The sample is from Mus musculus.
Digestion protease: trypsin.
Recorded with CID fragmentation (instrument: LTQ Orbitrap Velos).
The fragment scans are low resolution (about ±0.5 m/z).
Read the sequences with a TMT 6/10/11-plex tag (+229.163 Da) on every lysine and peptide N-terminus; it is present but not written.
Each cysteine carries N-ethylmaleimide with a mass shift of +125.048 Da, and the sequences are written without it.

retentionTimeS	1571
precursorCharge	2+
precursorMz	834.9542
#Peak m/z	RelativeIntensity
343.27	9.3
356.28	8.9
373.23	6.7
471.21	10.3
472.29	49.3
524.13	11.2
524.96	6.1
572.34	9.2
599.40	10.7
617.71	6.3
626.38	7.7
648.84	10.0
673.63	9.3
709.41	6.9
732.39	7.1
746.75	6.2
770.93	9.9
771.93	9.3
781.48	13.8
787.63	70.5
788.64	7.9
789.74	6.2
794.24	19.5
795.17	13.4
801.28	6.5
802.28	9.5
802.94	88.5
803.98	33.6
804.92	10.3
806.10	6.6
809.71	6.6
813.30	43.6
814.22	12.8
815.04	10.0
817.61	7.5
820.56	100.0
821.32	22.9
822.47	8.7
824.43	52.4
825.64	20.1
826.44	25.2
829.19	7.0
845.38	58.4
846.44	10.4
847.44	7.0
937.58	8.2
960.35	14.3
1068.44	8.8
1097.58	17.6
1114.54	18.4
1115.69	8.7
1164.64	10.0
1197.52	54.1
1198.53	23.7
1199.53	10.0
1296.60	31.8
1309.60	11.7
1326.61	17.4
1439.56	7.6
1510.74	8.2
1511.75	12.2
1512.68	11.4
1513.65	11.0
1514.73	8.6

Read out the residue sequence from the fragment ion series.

From precursor m/z 834.9542 and charge 2+, the neutral mass comes to 1667.894 Da.

y ions in order from the C-terminus, measured from water plus a proton (19.018):
y? 373.23: +354.21 = an unread stretch
y? 472.29: +99.06 = V
y? 732.39: +260.10 = a gap that could be E + M, or F + L/I, or L/I + M(+15.99), or P + Y
y? 845.38: +112.99 = L/I
y? 960.35: +114.97 = D
y? 1097.58: +137.23 = H
y? 1198.53: +100.95 = T
y? 1326.61: +128.08 = Q
Last y -> MH+ (whole peptide): 342.29 = L/I with the terminal +229.16

b ions in order from the N-terminus, measured from a proton (1.007):
b1 343.27: +342.26 = L/I with the terminal +229.16
b2 471.21: +127.94 = Q
b3 572.34: +101.13 = T
b4 709.41: +137.07 = H
b5 824.43: +115.02 = D
b6 937.58: +113.15 = L/I
b7 1068.44: +130.86 = M
b8 1197.52: +129.08 = E
b9 1296.60: +99.08 = V
Step from the final b ion to the whole peptide (MH+ - H2O): 354.29 = an unread stretch

These singly charged ions give only part of the sequence: LQTHDLMEV{354.21}. Mass does not tell L from I, so L stands for either.

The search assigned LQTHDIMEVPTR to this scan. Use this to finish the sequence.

PTR accounts for the 354.21 gap (calc. 354.202).
The peptide's calculated mass is 1667.887 Da.

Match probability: 99%
Explained peaks: 373.23 is y3 +PTR, 472.29 is y4 +V, 732.39 is y6 +ME, 845.38 is y7 +I, 960.35 is y8 +D, 1097.58 is y9 +H, 1198.53 is y10 +T, 1326.61 is y11 +Q, 343.27 is b1 +L, 471.21 is b2 +Q, 572.34 is b3 +T, 709.41 is b4 +H, 824.43 is b5 +D, 937.58 is b6 +I, 1068.44 is b7 +M, 1197.52 is b8 +E, 599.40 is b8^2, 1296.60 is b9 +V, 648.84 is b9^2, 1309.60 is y11-NH3, 846.44 is y7+i, 1199.53 is y10+i